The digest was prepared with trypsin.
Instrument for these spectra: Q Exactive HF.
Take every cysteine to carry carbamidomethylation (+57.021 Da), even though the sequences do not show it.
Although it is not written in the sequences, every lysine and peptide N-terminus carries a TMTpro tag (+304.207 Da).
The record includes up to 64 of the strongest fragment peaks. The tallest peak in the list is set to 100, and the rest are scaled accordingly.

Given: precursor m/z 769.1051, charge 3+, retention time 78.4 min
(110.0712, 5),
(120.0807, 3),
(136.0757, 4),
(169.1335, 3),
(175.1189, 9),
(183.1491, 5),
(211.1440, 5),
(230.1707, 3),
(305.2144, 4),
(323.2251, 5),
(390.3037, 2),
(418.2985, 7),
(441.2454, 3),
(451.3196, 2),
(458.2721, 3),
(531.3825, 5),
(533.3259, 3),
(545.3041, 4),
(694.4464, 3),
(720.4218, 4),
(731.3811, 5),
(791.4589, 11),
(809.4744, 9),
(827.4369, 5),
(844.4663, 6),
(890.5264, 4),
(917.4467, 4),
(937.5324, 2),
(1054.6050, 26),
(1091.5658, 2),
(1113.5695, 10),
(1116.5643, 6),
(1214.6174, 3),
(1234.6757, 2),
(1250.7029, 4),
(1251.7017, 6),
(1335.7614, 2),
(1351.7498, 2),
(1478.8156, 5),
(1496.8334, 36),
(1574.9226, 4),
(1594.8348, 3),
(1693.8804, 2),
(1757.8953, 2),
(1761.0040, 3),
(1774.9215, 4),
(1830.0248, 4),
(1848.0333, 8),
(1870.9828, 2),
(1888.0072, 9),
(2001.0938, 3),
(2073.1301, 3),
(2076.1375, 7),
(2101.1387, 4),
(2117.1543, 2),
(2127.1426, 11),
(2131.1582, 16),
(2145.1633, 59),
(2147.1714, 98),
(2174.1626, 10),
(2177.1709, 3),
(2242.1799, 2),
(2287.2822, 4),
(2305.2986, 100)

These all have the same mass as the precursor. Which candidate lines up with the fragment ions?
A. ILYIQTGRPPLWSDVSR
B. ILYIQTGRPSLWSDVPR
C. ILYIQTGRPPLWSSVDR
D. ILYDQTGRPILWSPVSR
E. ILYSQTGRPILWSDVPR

Candidate D. Matched fragment ions of the b and y series: 8 for A, 7 for B, 8 for C, 18 for D and 7 for E.

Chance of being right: 0.99
Identified fragments: 136.0757 (Imm-Y); 175.1189 (y1); 305.2144 (tag ion); 390.3037 (a1); 418.2985 (b1); 441.2454 (y4-NH3); 458.2721 (y4); 531.3825 (b2); 545.3041 (y5); 694.4464 (b3); 731.3811 (y6); 791.4589 (b4-H2O); 809.4744 (b4); 827.4369 (y7-NH3); 844.4663 (y7); 937.5324 (b5); 1054.6050 (y9); 1234.6757 (b8-NH3); 1250.7029 (y11-NH3); 1251.7017 (b8); 1351.7498 (y12-NH3); 1478.8156 (y13-H2O); 1496.8334 (y13); 1574.9226 (b11); 1594.8348 (y14-NH3); 1757.8953 (y15-NH3); 1761.0040 (b12); 1774.9215 (y15); 1830.0248 (b13-H2O); 1848.0333 (b13); 1870.9828 (y16-NH3); 1888.0072 (y16); 2305.2986 (prec)